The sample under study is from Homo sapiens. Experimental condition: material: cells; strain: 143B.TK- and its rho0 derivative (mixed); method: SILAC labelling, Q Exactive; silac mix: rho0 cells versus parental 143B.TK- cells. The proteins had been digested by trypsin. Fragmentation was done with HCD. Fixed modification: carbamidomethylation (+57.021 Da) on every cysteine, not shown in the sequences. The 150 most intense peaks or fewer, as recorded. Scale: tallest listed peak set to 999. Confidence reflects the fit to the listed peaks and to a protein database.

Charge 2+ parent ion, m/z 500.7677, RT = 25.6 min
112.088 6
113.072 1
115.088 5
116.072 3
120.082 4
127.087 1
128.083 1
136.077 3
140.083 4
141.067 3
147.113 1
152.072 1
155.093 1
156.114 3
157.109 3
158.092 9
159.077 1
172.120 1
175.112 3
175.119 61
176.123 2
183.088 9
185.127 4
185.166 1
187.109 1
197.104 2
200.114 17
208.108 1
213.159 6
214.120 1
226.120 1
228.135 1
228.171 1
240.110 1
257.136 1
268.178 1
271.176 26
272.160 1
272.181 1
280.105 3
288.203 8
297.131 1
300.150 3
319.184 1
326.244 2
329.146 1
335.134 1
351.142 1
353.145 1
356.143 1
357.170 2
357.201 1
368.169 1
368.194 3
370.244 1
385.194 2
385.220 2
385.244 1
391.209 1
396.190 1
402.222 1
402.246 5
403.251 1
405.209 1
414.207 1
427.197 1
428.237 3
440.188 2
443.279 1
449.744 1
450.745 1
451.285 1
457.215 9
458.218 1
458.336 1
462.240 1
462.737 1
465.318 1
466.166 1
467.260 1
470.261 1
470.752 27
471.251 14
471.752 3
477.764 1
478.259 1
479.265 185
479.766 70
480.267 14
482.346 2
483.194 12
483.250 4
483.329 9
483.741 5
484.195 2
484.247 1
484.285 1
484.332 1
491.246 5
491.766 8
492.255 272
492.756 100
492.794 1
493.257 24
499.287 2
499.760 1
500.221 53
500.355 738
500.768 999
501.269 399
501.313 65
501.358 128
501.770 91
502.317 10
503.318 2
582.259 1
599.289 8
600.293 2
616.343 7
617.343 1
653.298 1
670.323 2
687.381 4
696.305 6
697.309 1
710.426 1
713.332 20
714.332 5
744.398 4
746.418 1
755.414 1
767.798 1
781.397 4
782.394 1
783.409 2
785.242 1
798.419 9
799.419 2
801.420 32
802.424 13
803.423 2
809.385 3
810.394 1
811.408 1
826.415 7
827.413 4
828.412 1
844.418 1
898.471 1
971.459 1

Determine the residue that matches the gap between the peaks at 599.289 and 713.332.
Delta = 114.043; match: asparagine (N) (residue mass 114.043).

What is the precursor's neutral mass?
A neutral mass of 999.521 Da follows from (m/z − 1.00728) × 2.

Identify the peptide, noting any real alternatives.
[Carbamyl]-RGGADVNIR
Confidence: confident

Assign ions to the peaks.
* 175.119 = y1 +R
* 288.203 = y2 +I
* 402.246 = y3 +N
* 616.343 = y5 +DV
* 687.381 = y6 +A
* 744.398 = y7 +G
* 801.420 = y8 +G
* 200.114 = b1 +[Carbamyl]-R
* 257.136 = b2 +G
* 385.194 = b4 +GA
* 599.289 = b6 +DV
* 300.150 = b6++
* 713.332 = b7 +N
* 357.170 = b7++
* 826.415 = b8 +I
* 157.109 = y1-H2O
* 158.092 = y1-NH3
* 271.176 = y2-NH3
* 385.220 = y3-NH3
* 484.285 = y4-NH3
* 783.409 = y8-H2O
* 240.110 = b2-NH3
* 297.131 = b3-NH3
* 368.169 = b4-NH3
* 483.194 = b5-NH3
* 582.259 = b6-NH3
* 696.305 = b7-NH3
* 809.385 = b8-NH3
* 172.120 = a1
* 357.201 = a4
* 798.419 = a8
* 491.766 = precursor-H2O++
* 492.255 = precursor-NH3++
* 500.768 = precursor++
* 214.120 = internal VN
* 228.135 = internal NI
* 329.146 = internal DVN
* 112.088 = Imm-R-NH3
* 176.123 = y1 iso1
* 272.181 = y2-NH3 iso1
* 403.251 = y3 iso1
* 492.756 = precursor-NH3++ iso1
* 493.257 = precursor-NH3++ iso2
* 501.269 = precursor++ iso1
* 501.770 = precursor++ iso2
* 600.293 = b6 iso1
* 617.343 = y5 iso1
* 697.309 = b7-NH3 iso1
* 714.332 = b7 iso1
* 799.419 = a8 iso1
* 802.424 = y8 iso1
* 803.423 = y8 iso2
* 810.394 = b8-NH3 iso1
* 827.413 = b8 iso1
* 828.412 = b8 iso2